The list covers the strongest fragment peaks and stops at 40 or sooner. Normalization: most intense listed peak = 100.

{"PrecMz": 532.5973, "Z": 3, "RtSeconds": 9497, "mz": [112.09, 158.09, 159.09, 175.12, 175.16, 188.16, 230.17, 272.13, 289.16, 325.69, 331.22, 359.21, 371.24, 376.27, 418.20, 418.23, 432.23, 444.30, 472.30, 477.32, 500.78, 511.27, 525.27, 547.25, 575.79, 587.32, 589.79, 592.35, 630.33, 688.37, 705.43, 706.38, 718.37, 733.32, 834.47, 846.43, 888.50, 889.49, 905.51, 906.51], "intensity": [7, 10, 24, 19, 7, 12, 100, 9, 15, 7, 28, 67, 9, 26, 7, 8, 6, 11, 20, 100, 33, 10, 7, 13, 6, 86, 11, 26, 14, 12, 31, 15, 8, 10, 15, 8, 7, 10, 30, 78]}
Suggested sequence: [TMT6plex]-RYEGQWEENR
Match probability: 99%
Competing matches: none close
Mods: a TMT 6/10/11-plex tag on the N-terminus
Bonds covered: 5 of 9
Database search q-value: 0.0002
Protein match: Central apparatus associated protein C1a-18 (CHLRE_17g729850v5, Q45QX6)
Protein positions: 133-142
Species: Chlamydomonas reinhardtii
Observed mass: 1594.770 Da
Residues whose order the peaks leave open: R1-Q5
Marked peaks:
ion	m/z
y1+	175.12
y2+	289.16
y3+	418.20
y4+	547.25
y5+	733.32
b5++	432.23
b6++	525.27
b7++	589.79
y1-NH3+	158.09
y2-NH3+	272.13
b4-NH3+	718.37
b5-NH3+	846.43
Imm-R-NH3	112.09
Imm-W	159.09
intact tag	230.17

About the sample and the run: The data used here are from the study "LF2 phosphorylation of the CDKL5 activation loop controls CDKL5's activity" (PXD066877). Sample: Chlamydomonas reinhardtii. Experimental condition: method: TMT 6-plex, Q Exactive Plus. Digestion: trypsin. Precursor fragmentation: HCD.